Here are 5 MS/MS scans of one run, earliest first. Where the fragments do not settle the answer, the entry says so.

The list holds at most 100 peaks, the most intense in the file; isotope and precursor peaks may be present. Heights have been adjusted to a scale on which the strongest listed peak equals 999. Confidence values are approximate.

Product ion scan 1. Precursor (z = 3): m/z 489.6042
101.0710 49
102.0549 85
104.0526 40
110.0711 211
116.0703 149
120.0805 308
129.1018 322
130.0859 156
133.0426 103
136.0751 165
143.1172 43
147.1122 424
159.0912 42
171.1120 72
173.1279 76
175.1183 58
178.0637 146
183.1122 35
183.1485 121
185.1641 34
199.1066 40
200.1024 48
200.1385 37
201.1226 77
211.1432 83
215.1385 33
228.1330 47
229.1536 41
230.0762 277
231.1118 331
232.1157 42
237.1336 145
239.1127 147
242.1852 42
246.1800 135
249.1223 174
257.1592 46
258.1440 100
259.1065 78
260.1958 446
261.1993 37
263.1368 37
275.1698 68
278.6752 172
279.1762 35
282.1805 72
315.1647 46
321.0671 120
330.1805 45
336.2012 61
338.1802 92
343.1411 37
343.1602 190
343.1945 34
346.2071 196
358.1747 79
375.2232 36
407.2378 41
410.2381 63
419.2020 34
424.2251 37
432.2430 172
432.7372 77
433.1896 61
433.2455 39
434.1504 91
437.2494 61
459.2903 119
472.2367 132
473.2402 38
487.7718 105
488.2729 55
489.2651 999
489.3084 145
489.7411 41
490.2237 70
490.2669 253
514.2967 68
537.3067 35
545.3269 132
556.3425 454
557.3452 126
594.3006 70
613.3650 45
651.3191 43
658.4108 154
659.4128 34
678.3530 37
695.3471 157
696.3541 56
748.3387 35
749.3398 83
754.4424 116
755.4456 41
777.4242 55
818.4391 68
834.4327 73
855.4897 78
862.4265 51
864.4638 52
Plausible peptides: {"EFVVHTPTPLAQK": "very high"}
PTMs: none; Chemical formula: C68H107N17O19
Ions assigned: 101.07 Imm-Q; 102.05 a1; 110.07 Imm-H; 120.08 Imm-F; 129.10 y1-H2O; 130.09 y1-NH3; 147.11 y1; 249.12 a2; 257.16 y2-H2O; 258.14 y2-NH3; 259.11 b2-H2O; 275.17 y2; 278.68 y5^2+; 279.18 y5^2+ iso1; 282.18 int(PLA); 336.20 int(VVH); 338.18 int(VHT); 346.21 y3; 358.17 b3-H2O; 410.24 int(PLAQ); 437.25 int(VVHT); 459.29 y4; 487.77 y9-H2O^2+; 488.27 y9-H2O^2+ iso1; 537.31 y10-H2O^2+; 556.34 y5; 557.35 y5 iso1; 594.30 b5-H2O; 695.35 b6-H2O; 696.35 b6-H2O iso1; 754.44 y7; 755.45 y7 iso1; 855.49 y8

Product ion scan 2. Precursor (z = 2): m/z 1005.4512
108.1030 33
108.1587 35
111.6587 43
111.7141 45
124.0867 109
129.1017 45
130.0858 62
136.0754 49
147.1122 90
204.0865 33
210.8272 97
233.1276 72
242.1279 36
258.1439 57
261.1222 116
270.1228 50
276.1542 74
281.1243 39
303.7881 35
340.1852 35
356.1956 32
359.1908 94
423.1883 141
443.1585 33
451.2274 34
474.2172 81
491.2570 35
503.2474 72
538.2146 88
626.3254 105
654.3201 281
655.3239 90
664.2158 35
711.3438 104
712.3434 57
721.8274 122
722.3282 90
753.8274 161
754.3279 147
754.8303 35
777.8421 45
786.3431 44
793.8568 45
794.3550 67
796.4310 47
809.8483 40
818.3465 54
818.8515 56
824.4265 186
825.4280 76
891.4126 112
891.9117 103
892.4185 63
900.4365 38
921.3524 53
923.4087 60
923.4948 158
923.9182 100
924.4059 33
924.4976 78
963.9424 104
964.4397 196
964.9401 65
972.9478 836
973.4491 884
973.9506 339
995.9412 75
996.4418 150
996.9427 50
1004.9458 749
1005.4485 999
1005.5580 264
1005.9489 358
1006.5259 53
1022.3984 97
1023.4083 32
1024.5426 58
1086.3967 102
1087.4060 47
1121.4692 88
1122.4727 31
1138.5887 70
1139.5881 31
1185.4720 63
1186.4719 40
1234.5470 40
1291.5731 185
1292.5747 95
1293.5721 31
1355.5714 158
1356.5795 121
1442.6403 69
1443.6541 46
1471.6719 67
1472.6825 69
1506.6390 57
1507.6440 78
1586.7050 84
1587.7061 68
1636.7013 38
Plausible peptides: unassigned

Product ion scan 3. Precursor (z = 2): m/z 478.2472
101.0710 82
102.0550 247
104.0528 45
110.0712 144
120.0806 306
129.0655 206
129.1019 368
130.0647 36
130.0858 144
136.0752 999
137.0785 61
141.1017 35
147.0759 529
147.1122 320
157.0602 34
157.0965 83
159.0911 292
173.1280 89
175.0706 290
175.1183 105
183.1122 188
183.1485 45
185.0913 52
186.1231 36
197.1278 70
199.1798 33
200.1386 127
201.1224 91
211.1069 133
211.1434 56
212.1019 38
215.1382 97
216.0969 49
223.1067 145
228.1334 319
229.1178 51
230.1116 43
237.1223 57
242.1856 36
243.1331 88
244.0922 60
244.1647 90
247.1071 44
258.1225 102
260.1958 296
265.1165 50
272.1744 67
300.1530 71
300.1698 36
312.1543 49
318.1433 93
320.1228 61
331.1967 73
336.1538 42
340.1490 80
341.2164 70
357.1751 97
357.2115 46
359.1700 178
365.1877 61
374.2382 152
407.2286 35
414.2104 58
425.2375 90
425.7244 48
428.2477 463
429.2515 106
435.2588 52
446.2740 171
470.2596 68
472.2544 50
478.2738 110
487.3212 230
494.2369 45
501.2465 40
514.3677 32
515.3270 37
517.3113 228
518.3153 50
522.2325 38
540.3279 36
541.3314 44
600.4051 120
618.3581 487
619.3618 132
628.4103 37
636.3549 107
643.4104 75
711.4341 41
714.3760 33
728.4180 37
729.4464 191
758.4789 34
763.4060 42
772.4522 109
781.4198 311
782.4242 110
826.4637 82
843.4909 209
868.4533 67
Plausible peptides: none found

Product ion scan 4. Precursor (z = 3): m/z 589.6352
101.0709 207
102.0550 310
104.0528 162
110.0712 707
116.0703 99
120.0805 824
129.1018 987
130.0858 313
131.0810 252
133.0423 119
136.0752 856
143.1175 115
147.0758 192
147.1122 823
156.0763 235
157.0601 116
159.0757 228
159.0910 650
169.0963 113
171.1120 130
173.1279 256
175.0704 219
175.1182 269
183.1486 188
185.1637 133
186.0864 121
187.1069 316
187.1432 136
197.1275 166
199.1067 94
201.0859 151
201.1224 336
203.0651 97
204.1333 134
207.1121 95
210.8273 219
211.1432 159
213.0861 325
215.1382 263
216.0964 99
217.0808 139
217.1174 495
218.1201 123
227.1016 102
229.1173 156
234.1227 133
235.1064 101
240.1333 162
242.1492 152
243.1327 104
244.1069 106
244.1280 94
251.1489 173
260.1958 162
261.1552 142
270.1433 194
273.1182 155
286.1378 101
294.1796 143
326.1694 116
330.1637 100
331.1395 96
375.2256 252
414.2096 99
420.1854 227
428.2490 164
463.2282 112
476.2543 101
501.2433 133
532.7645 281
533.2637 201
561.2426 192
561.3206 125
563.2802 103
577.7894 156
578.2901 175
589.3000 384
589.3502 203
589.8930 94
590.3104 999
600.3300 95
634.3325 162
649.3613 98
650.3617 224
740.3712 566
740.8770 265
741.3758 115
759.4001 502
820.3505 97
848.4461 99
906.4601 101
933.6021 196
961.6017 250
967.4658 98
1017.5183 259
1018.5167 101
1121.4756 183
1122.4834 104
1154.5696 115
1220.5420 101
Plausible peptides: {"SSIPDIHNENVSDVIK": "very high"}
PTMs: none; Chemical formula: C75H123N21O28
Ions assigned: 102.06 Imm-E; 110.07 Imm-H; 129.10 y1-H2O; 130.09 y1-NH3; 147.08 a2; 147.11 y1; 157.06 b2-H2O; 175.07 b2; 260.20 y2; 270.14 b3-H2O; 326.17 int(IPD); 463.23 int(PDIH); 561.32 y5; 577.79 y10^2+; 578.29 y10^2+ iso1; 634.33 y11^2+; 740.37 y13^2+; 740.88 y13^2+ iso1; 741.38 y13^2+ iso2; 1017.52 y9; 1018.52 y9 iso1; 1154.57 y10

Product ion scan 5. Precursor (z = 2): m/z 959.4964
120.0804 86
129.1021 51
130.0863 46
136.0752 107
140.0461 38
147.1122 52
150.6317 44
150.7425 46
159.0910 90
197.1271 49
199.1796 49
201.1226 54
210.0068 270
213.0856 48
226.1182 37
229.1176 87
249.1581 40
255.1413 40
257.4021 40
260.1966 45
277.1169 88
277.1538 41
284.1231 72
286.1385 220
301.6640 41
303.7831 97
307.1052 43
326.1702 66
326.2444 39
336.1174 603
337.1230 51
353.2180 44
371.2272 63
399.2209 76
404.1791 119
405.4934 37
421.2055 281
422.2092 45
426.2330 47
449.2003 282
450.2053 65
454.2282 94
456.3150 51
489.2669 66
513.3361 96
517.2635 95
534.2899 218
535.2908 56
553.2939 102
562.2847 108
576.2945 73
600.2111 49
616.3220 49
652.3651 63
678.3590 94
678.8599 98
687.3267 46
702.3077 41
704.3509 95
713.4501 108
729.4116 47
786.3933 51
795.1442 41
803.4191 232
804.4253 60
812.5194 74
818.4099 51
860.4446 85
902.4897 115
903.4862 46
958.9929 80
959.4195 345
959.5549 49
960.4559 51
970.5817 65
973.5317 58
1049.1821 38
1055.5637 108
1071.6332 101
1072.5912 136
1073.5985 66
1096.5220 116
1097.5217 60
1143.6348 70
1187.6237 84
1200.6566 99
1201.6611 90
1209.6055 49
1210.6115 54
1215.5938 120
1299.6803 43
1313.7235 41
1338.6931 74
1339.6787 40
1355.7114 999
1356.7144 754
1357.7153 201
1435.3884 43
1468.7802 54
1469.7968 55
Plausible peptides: no peptide assigned

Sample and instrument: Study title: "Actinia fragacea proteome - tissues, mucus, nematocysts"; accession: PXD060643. This sample is of Actinia fragacea origin. Protease: trypsin. MS/MS on Q Exactive HF, fragmentation by HCD.